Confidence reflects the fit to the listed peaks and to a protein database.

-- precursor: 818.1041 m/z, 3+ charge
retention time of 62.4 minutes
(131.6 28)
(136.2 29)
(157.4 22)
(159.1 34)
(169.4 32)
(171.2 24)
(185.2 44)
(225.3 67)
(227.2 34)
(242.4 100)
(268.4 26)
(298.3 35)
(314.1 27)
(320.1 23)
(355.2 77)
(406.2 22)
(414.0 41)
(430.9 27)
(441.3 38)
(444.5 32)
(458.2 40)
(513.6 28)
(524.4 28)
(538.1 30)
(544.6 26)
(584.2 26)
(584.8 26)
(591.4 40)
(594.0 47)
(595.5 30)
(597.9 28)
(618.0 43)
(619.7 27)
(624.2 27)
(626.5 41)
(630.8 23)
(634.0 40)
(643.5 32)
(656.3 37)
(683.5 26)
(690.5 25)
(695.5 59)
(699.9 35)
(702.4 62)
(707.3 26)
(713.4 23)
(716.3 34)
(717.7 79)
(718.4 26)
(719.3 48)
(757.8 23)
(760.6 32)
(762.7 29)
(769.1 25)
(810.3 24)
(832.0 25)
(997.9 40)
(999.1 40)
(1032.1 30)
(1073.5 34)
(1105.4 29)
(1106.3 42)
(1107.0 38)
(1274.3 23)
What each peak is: none made
Peptide matches: no peptide assigned
Neutral mass: 2451.290 Da

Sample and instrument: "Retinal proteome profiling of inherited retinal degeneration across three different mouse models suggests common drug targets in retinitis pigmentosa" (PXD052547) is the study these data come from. Biological source: Mus musculus. The study profiles the retinal proteome of three inherited retinal degeneration mouse models (rd10, RhoP23H/WT and Rpe65 knockout) against age- and sex-matched wild-type mice to find shared disease pathways and drug targets in retinitis pigmentosa. Cohorts were raised at two institutions and measured in three facilities with data-dependent or data-independent acquisition. The runs here are P23H heterozygous retinas from one data-dependent acquisition cohort. Sample details: material: retina; genotype: RhoP23H/WT heterozygous; health: retinitis pigmentosa model (autosomal dominant). Digest: trypsin. Spectra were recorded on Orbitrap Fusion Lumos using HCD fragmentation. Expect fragment mass errors of up to 0.5 m/z.